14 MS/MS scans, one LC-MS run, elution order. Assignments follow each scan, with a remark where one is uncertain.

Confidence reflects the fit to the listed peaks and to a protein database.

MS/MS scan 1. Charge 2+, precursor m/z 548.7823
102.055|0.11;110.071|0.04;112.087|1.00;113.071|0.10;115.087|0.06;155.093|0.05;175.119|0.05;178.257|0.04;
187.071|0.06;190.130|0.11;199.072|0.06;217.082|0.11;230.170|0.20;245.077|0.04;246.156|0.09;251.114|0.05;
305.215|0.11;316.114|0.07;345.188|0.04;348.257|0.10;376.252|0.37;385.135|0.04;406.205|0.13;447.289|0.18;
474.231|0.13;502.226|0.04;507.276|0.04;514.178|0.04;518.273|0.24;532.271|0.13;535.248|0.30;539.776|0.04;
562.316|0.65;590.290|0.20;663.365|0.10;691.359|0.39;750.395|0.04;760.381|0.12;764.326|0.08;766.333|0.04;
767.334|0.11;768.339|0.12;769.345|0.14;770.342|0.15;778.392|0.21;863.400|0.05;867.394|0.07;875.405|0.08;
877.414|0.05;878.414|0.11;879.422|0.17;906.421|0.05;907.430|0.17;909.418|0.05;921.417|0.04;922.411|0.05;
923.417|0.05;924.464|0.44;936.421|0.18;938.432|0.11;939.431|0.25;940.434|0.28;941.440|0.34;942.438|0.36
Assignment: [TMTpro]-AASESDGR (90%)
Monoisotopic mass: 1095.5481 Da
Backbone bonds with an ion: 5 of 7
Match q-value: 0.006
Marked peaks:
102.055 → imm E
112.087 → imm R-NH3
175.119 → y1
305.215 → tag ion
348.257 → a1
376.252 → b1
447.289 → b2
539.776 → prec-H2O 2+
663.365 → b4
750.395 → b5

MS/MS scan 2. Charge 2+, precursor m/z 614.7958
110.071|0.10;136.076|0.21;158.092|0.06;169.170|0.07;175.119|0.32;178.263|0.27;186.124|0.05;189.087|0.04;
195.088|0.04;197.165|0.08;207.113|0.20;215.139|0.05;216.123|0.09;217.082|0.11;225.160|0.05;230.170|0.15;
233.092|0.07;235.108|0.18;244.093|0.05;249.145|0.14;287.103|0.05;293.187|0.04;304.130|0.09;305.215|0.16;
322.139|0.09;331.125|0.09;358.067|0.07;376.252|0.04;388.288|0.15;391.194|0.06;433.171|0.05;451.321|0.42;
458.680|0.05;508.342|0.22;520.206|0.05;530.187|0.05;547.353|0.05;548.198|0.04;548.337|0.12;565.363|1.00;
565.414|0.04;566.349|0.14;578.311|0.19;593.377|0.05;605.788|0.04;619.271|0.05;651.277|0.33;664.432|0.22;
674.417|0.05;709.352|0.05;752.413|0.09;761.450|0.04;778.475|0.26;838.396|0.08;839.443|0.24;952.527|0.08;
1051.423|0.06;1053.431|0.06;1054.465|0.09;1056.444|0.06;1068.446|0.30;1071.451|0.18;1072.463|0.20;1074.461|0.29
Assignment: [TMTpro]-ASDMETDR (90%)
Monoisotopic mass: 1227.5726 Da
Backbone bonds with an ion: 5 of 7
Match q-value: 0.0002
Marked peaks:
158.092 → y1-NH3
175.119 → y1
305.215 → tag ion
376.252 → b1
391.194 → y3
578.311 → b3
605.788 → prec-H2O 2+
651.277 → y5
709.352 → b4
838.396 → b5
1054.465 → b7

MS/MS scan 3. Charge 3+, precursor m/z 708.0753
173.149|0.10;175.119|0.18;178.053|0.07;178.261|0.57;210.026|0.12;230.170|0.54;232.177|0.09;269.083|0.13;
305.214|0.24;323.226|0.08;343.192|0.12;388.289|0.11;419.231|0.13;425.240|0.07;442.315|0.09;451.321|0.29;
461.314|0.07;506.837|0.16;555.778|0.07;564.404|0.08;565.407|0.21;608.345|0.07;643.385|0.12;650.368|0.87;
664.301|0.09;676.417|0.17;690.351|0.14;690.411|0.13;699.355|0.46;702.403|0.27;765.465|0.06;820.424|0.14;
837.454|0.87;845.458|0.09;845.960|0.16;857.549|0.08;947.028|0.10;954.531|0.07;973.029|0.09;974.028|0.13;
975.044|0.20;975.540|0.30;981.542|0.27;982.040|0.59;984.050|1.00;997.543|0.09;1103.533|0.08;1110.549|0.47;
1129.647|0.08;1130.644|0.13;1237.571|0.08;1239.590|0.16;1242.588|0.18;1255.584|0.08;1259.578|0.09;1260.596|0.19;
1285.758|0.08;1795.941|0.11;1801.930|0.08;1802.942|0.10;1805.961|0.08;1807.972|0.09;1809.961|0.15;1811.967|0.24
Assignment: [TMTpro]-RFNDGTDEK[TMTpro]K[TMTpro] (99%)
Monoisotopic mass: 2121.2000 Da
Backbone bonds with an ion: 5 of 9
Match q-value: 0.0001
Marked peaks:
305.214 → tag ion
419.231 → b4 2+
442.315 → y2 2+
451.321 → y1
461.314 → b1
506.837 → y3 2+
555.778 → b7 2+
643.385 → y6 2+
702.403 → prec-NH3 3+
820.424 → b4-NH3
837.454 → b4
1110.549 → b7
1239.590 → b8
1285.758 → y6

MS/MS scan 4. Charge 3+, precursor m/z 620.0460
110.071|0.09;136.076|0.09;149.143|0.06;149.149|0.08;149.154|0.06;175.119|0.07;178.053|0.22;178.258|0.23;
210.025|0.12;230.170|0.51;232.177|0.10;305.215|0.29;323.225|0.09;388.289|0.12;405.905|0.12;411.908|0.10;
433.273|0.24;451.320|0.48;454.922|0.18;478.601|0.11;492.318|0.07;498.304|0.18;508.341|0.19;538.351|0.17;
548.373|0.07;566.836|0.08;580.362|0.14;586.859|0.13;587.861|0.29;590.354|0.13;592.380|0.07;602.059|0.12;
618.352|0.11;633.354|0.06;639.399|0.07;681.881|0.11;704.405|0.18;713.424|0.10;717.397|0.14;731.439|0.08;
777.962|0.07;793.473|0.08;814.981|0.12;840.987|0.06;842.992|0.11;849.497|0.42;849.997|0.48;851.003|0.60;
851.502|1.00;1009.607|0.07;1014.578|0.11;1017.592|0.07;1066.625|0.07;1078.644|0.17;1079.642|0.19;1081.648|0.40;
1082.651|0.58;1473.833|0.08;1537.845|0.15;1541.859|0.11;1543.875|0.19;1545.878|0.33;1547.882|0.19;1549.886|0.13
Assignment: [TMTpro]-QAEK[TMTpro]NVEK[TMTpro] (90%)
Monoisotopic mass: 1857.1141 Da
Backbone bonds with an ion: 6 of 7
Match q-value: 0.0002
Marked peaks:
305.215 → tag ion
433.273 → b1
451.320 → y1
580.362 → y2
590.354 → b5 2+
633.354 → b3
704.405 → b7 2+
713.424 → y7 2+
793.473 → y4

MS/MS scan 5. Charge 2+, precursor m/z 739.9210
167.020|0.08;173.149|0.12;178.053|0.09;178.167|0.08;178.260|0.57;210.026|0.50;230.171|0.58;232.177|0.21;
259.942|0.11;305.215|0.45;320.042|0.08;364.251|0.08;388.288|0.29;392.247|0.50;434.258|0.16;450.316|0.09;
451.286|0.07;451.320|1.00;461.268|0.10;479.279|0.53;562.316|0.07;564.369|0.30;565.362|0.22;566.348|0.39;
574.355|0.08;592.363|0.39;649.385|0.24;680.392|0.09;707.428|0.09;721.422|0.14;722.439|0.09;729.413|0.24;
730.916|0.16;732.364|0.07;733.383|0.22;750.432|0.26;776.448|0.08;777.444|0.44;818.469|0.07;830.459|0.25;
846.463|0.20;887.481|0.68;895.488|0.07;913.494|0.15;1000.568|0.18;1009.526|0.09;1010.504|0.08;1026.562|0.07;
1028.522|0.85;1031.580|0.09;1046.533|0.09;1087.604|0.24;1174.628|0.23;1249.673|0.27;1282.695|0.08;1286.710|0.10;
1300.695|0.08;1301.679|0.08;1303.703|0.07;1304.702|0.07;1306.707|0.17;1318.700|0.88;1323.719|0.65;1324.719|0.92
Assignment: [TMTpro]-SSIGTYDK[TMTpro] (99%)
Monoisotopic mass: 1477.8274 Da
Backbone bonds with an ion: 7 of 7
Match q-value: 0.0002
Marked peaks:
305.215 → tag ion
364.251 → a1
392.247 → b1
451.286 → a2
451.320 → y1
461.268 → b2-H2O
479.279 → b2
564.369 → a3
566.348 → y2
574.355 → b3-H2O
592.363 → b3
649.385 → b4
722.439 → a5
729.413 → y3
730.916 → prec-H2O 2+
750.432 → b5
830.459 → y4
887.481 → y5
895.488 → b6-H2O
913.494 → b6
1000.568 → y6
1010.504 → b7-H2O
1028.522 → b7
1087.604 → y7

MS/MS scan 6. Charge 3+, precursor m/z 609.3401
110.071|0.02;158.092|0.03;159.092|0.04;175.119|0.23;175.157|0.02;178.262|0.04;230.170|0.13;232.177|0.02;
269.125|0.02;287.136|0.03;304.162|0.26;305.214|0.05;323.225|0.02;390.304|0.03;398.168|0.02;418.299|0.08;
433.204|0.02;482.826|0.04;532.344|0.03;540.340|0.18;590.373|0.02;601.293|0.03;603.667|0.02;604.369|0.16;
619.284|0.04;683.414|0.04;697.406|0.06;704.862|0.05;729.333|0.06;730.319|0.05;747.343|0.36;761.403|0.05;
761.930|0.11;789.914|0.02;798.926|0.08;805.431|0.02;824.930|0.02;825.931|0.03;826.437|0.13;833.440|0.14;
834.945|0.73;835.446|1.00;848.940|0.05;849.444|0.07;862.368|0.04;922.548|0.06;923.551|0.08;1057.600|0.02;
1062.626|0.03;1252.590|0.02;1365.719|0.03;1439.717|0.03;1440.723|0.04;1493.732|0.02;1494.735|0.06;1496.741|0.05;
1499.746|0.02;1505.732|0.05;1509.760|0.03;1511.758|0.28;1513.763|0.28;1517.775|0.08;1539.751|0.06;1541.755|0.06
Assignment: [TMTpro]-LNK[TMTpro]DQWEER (99%)
Monoisotopic mass: 1824.9979 Da
Backbone bonds with an ion: 8 of 8
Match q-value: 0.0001
Marked peaks:
158.092 → y1-NH3
159.092 → imm W
175.119 → y1
287.136 → y2-NH3
304.162 → y2
305.214 → tag ion
390.304 → a1
418.299 → b1
433.204 → y3
482.826 → b3 2+
532.344 → b2
540.340 → b4 2+
603.667 → prec-NH3 3+
604.369 → b5 2+
619.284 → y4
697.406 → b6 2+
704.862 → y8 2+
729.333 → y5-H2O
730.319 → y5-NH3
747.343 → y5
761.930 → b7 2+
862.368 → y6

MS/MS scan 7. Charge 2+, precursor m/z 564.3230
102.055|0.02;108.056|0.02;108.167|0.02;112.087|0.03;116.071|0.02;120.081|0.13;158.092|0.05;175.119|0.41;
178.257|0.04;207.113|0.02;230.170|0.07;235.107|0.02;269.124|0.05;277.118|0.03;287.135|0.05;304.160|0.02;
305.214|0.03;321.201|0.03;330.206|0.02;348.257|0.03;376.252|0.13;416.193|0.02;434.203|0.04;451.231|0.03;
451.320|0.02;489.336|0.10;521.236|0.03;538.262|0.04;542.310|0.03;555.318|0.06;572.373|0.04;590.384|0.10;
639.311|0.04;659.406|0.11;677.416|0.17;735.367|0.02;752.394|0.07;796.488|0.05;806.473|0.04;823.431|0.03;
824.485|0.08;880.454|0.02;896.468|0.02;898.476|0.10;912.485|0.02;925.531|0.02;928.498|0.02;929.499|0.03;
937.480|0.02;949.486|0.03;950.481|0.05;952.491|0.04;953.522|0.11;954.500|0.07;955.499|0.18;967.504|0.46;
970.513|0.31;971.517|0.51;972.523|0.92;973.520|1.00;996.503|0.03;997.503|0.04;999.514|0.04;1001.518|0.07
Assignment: [TMTpro]-ALTSFER (99%)
Monoisotopic mass: 1126.6307 Da
Backbone bonds with an ion: 6 of 6
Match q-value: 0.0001
Marked peaks:
102.055 → imm E
112.087 → imm R-NH3
120.081 → imm F
158.092 → y1-NH3
175.119 → y1
287.135 → y2-NH3
304.160 → y2
305.214 → tag ion
348.257 → a1
376.252 → b1
434.203 → y3-NH3
451.231 → y3
489.336 → b2
521.236 → y4-NH3
538.262 → y4
555.318 → prec-H2O 2+
572.373 → b3-H2O
590.384 → b3
639.311 → y5
659.406 → b4-H2O
677.416 → b4
735.367 → y6-NH3
752.394 → y6
796.488 → a5
806.473 → b5-H2O
824.485 → b5
925.531 → a6
953.522 → b6

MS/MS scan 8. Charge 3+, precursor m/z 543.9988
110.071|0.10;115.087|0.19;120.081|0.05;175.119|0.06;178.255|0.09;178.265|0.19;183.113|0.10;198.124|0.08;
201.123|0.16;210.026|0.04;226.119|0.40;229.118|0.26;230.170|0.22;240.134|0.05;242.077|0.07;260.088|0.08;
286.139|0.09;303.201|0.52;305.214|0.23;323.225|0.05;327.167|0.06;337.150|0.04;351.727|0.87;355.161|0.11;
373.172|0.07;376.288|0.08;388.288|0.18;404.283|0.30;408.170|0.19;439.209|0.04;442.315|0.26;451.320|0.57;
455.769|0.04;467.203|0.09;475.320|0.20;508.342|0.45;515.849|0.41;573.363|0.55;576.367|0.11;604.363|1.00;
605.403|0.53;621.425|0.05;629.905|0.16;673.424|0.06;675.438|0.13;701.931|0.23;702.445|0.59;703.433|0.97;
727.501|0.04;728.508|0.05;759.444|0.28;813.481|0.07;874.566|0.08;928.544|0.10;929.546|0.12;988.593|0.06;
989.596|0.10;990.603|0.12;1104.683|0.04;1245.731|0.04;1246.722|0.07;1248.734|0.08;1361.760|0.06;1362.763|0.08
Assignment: [TMTpro]-VAEVPQPPGK[TMTpro] (99%)
Monoisotopic mass: 1628.9747 Da
Backbone bonds with an ion: 8 of 9
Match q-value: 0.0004
Marked peaks:
198.124 → int. PQ-CO
201.123 → int. EV-CO
226.119 → int. PQ
229.118 → int. EV
303.201 → y3 2+
305.214 → tag ion
351.727 → y4 2+
376.288 → a1
404.283 → b1
451.320 → y1
455.769 → y6-NH3 2+
475.320 → b2
508.342 → y2
576.367 → a3
604.363 → b3
675.438 → a4
702.445 → y4
703.433 → b4
813.481 → y5-NH3
928.544 → b6
929.546 → b6 iso1

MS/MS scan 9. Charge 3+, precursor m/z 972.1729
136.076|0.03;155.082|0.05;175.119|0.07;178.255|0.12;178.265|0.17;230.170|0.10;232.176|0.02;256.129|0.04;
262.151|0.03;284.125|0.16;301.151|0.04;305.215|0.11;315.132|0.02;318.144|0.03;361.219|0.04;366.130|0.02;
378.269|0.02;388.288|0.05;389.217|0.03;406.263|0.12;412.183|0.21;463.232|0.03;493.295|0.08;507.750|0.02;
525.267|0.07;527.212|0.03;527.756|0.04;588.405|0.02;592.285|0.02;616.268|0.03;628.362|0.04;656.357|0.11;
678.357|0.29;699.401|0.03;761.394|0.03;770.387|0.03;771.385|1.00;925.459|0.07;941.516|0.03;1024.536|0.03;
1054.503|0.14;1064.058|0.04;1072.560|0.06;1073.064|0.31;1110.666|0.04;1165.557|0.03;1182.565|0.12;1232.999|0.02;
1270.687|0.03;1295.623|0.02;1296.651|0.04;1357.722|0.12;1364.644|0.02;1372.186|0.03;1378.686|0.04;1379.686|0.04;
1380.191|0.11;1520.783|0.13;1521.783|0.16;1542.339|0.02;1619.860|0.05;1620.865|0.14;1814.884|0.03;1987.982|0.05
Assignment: [TMTpro]-TSYDPGEQIVYSC[Carbamidomethyl]K[TMTpro]PGYVSR (99%)
Monoisotopic mass: 2913.4828 Da
Backbone bonds with an ion: 16 of 19
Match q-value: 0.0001
Marked peaks:
136.076 → imm Y
155.082 → int. PG
175.119 → y1
262.151 → y2
284.125 → int. PGE
305.215 → tag ion
315.132 → int. GEQ
318.144 → int. PGY
361.219 → y3
366.130 → int. SYD
378.269 → a1
406.263 → b1
412.183 → int. PGEQ
493.295 → b2
525.267 → int. PGEQI
628.362 → a3
656.357 → b3
678.357 → y6
771.385 → b4
925.459 → b6
1054.503 → b7
1072.560 → y16 2+
1110.666 → y7
1182.565 → b8
1270.687 → y8
1357.722 → y9
1520.783 → y10
1521.783 → y10 iso1
1619.860 → y11

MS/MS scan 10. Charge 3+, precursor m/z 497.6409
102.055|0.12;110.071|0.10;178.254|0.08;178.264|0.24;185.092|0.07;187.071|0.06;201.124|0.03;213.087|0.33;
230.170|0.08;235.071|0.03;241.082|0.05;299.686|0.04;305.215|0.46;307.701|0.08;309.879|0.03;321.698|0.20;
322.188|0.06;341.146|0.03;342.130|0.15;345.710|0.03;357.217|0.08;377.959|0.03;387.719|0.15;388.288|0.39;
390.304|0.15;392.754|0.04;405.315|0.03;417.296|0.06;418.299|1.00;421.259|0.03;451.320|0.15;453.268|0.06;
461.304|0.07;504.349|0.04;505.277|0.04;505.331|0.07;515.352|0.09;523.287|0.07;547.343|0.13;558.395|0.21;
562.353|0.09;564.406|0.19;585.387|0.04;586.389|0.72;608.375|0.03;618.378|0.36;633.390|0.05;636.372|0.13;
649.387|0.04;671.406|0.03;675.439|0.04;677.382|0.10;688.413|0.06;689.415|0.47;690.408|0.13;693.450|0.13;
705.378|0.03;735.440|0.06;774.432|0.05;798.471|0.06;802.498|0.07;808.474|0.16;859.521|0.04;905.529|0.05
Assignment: [TMTpro]-LPAPDEK[TMTpro]I (99%)
Monoisotopic mass: 1489.9001 Da
Backbone bonds with an ion: 6 of 7
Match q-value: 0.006
Marked peaks:
102.055 → imm E
305.215 → tag ion
342.130 → int. PDE
390.304 → a1
418.299 → b1
453.268 → y5 2+
515.352 → b2
558.395 → a3
564.406 → y2
586.389 → b3
671.406 → b7-H2O 2+
675.439 → y3-H2O
677.382 → int. DEK[TMTpro]
693.450 → y3
774.432 → int. PDEK[TMTpro]
798.471 → b5
808.474 → y4
905.529 → y5

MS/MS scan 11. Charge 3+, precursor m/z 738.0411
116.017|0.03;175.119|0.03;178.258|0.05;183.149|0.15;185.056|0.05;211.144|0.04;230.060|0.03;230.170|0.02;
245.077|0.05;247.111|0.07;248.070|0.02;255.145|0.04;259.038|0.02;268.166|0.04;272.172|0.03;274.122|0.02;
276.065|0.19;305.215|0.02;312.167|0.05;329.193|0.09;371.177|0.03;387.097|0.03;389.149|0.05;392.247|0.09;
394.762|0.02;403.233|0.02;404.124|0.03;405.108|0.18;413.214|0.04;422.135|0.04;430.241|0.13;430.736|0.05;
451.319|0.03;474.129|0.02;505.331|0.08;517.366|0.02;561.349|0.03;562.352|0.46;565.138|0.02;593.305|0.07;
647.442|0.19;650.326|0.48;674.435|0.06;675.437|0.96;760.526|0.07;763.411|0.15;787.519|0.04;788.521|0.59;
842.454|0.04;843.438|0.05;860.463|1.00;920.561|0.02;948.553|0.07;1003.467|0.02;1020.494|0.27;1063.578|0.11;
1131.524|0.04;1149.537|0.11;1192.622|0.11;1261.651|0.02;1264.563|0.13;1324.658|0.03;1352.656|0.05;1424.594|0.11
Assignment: [TMTpro]-SLGLIC[Carbamidomethyl]DEC[Carbamidomethyl]PIGYTGPR (99%)
Monoisotopic mass: 2211.0989 Da
Backbone bonds with an ion: 16 of 16
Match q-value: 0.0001
Marked peaks:
175.119 → y1
183.149 → int. PI-CO
211.144 → int. PI
245.077 → int. DE
248.070 → int. C[Carbamidomethyl]D-CO
255.145 → y2-NH3
268.166 → int. PIG
272.172 → y2
274.122 → int. IC[Carbamidomethyl]
276.065 → int. C[Carbamidomethyl]D
305.215 → tag ion
312.167 → y3-NH3
329.193 → y3
371.177 → int. C[Carbamidomethyl]PI
387.097 → int. C[Carbamidomethyl]DE-H2O
389.149 → int. IC[Carbamidomethyl]D
392.247 → b1
405.108 → int. C[Carbamidomethyl]DE
413.214 → y4-NH3
430.241 → y4
430.736 → y8 2+
505.331 → b2
562.352 → b3
565.138 → int. C[Carbamidomethyl]DEC[Carbamidomethyl]
593.305 → y5
647.442 → a4
650.326 → y6
675.437 → b4
760.526 → a5
763.411 → y7
788.521 → b5
842.454 → y8-H2O
843.438 → y8-NH3
860.463 → y8
920.561 → a6
948.553 → b6
1003.467 → y9-NH3
1020.494 → y9
1063.578 → b7
1131.524 → y10-H2O
1149.537 → y10
1192.622 → b8
1264.563 → y11
1324.658 → a9
1352.656 → b9
1424.594 → y12

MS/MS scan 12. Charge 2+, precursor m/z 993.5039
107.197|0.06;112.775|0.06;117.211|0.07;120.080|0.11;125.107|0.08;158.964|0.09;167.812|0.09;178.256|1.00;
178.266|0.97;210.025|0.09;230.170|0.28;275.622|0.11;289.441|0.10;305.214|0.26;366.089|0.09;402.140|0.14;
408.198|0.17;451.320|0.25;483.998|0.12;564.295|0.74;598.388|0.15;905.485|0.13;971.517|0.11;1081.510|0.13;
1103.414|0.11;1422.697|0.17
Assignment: [TMTpro]-GSDPFASDC[Carbamidomethyl]FFK[TMTpro] (90%)
Monoisotopic mass: 1984.9850 Da
Backbone bonds with an ion: 4 of 11
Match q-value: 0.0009
Marked peaks:
120.080 → imm F
305.214 → tag ion
451.320 → y1
564.295 → b3
598.388 → y2
905.485 → y4
1081.510 → b8
1422.697 → y9

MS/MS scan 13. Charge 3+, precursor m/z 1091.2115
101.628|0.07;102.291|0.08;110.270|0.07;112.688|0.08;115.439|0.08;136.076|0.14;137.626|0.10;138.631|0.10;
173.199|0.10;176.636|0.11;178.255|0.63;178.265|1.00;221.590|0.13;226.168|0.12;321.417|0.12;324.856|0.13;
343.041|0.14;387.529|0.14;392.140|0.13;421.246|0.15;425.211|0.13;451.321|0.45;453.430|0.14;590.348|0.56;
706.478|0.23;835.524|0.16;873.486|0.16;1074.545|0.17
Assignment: [TMTpro]-VADPWGGSYMM[Oxidation]ESLTNDVYEAALK[TMTpro] (45%); [TMTpro]-VADPWGGSYM[Oxidation]MESLTNDVYEAALK[TMTpro] (45%)
Marked peaks, assuming the first:
136.076 → imm Y
226.168 → y1 2+
451.321 → y1
590.348 → b3
706.478 → y4
835.524 → y5
873.486 → b5
1074.545 → b8

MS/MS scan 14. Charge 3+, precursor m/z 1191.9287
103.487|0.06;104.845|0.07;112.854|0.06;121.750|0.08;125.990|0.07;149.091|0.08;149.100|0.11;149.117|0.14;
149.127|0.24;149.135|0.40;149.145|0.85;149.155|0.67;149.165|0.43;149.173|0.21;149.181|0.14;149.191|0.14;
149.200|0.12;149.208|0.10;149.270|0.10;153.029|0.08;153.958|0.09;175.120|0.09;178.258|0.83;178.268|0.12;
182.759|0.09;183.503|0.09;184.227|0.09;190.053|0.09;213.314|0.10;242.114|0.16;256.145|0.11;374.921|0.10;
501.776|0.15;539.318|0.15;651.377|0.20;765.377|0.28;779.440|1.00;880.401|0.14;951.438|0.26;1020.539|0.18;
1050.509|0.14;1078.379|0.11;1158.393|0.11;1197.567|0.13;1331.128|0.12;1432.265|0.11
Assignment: [TMTpro]-AGFAQPSGLALASEEPWSC[Carbamidomethyl]LFVADSESSTVR (90%)
Monoisotopic mass: 3572.7418 Da
Backbone bonds with an ion: 9 of 30
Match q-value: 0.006
Marked peaks:
175.120 → y1
242.114 → int. PSG
539.318 → int. PSGLAL
651.377 → b4
765.377 → y7
779.440 → b5
880.401 → y8
951.438 → y9
1020.539 → b8
1050.509 → y10
1197.567 → y11

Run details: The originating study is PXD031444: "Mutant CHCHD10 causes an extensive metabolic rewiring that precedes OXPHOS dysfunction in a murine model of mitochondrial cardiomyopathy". The analysed material came from Mus musculus. Experimental condition: material: heart. Proteins were digested with trypsin. The instrument was Orbitrap Fusion Lumos, and the fragmentation method was HCD.